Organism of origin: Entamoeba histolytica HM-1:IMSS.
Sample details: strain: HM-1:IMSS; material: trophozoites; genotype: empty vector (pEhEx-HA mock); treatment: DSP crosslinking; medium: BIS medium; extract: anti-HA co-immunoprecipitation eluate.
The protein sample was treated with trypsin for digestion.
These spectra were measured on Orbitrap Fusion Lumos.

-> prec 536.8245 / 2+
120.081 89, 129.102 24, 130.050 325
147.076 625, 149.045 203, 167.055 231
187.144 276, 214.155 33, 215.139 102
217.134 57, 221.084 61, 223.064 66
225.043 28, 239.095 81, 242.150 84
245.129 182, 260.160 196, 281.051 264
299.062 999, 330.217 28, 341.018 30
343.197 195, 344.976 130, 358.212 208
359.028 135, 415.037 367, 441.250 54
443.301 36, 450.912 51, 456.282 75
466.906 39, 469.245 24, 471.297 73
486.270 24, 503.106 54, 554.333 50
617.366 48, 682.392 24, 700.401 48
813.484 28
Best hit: TIQLPFILQ [99%]
Elemental formula: C52H85N11O13
Theoretical neutral mass: 1071.6328 Da
Error: +1.5 ppm
Share of listed intensity explained: 43%
Cleavages seen: 6 of 8
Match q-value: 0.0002
Organism: Entamoeba histolytica
Neutral mass: 1071.634 Da
Residues whose order the peaks leave open: T1-I2, P5-F6
Identified fragments:
120.081 89 Imm-F, 129.102 24 unknown, 130.050 325 y1-NH3
147.076 625 y1, 149.045 203 unknown, 167.055 231 unknown
187.144 276 a2, 214.155 33 unknown, 215.139 102 b2
217.134 57 unknown, 221.084 61 unknown, 223.064 66 unknown
225.043 28 unknown, 239.095 81 unknown, 242.150 84 y2-H2O
245.129 182 unknown, 260.160 196 y2, 281.051 264 unknown
299.062 999 unknown, 330.217 28 unknown, 341.018 30 unknown
343.197 195 b3, 344.976 130 unknown, 358.212 208 internal LPF
359.028 135 unknown, 415.037 367 unknown, 441.250 54 unknown
443.301 36 unknown, 450.912 51 unknown, 456.282 75 b4
466.906 39 unknown, 469.245 24 unknown, 471.297 73 internal LPFI
486.270 24 internal QLPF, 503.106 54 unknown, 554.333 50 unknown
617.366 48 y5, 682.392 24 b6-H2O, 700.401 48 b6
813.484 28 b7